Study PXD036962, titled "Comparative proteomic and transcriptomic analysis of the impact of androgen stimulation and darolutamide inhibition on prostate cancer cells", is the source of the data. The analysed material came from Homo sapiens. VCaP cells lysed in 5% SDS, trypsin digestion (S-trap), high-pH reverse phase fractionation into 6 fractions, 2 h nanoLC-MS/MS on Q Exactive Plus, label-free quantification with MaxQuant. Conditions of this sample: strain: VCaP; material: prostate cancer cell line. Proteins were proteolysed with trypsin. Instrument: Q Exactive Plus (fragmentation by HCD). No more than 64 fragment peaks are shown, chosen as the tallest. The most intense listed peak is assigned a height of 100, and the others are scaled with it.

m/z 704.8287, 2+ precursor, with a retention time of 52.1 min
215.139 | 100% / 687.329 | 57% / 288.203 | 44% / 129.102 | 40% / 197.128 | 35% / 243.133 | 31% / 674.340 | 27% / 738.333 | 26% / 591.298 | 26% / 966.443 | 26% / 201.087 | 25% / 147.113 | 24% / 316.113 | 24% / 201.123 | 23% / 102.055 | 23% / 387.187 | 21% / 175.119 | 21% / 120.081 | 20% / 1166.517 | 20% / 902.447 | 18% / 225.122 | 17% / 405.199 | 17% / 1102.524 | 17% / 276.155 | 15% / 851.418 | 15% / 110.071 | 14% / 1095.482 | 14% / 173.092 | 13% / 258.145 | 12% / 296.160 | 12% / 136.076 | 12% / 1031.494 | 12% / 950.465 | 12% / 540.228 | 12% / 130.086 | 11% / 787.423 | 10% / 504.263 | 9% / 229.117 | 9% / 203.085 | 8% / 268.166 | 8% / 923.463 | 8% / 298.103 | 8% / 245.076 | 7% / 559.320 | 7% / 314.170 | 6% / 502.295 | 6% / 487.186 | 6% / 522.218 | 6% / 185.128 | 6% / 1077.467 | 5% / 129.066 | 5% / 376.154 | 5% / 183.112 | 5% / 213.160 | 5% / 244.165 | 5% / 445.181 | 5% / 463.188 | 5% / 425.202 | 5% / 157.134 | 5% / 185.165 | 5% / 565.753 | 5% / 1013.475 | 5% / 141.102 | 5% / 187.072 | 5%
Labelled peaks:
147.113: y1 +K
276.155: y2 +E
405.199: y3 +E
504.263: y4 +V
591.298: y5 +S
738.333: y6 +M[Oxidation]
851.418: y7 +I
966.443: y8 +D
1095.482: y9 +E
1166.517: y10 +A
243.133: b2 +EL
314.170: b3 +A
129.102: y1-H2O
130.086: y1-NH3
258.145: y2-H2O
387.187: y3-H2O
787.423: y7-CH4SO
902.447: y8-CH4SO
1031.494: y9-CH4SO
1077.467: y9-H2O
1102.524: y10-CH4SO
225.122: b2-H2O
296.160: b3-H2O
425.202: b4-H2O
540.228: b5-H2O
102.055: a1
215.139: a2
157.134: int. LA-CO
173.092: int. AE-CO
185.128: int. LA
201.087: int. AE
201.123: int. DI-CO
229.117: int. DI
245.076: int. ED
298.103: int. AED-H2O
316.113: int. AED
376.154: int. DIM[Oxidation]
463.188: int. DIM[Oxidation]S
Putative peptide: ELAEDIM[Oxidation]SVEEK
Estimated probability: 99%
PTMs: oxidation on M7; Calculated mass: 1407.6439 Da; Mass error: -0.8 ppm; Bond coverage: 10 of 11; Protein: Tetratricopeptide repeat protein 19, mitochondrial (TTC19, Q6DKK2); Residues: 218-229; Protein's organism: Homo sapiens; Neutral mass: 1407.643 Da